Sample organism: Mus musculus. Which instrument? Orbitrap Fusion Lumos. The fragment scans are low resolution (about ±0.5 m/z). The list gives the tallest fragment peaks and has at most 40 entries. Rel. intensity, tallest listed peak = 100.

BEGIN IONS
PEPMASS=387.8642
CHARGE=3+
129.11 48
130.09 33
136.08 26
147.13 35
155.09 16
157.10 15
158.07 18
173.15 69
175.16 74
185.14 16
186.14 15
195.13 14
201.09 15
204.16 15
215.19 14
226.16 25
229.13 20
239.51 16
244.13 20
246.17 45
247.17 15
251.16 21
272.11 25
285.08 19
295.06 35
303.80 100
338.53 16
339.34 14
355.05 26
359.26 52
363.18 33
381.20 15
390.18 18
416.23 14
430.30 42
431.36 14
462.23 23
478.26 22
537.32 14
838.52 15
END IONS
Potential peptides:
- KPGAGGS(ph)PALAR - near certain
PTMs: phosphorylation on S7
Formula: C46H81N16O17P
Calculated mass: 1160.5703 Da
Mass error: +0.4 ppm
Protein match: MAP7 domain-containing protein 1 (Map7d1, A2AJI0)
Protein positions: 395-406
Residues the ladder does not order: K1-P2, G3-P8
Explained peaks:
175.16: y1
246.17: y2
359.26: y3
430.30: y4
226.16: b2
157.10: y1-18
158.07: y1-17
229.13: y2-17
537.32: b7-98
431.36: y4 isotope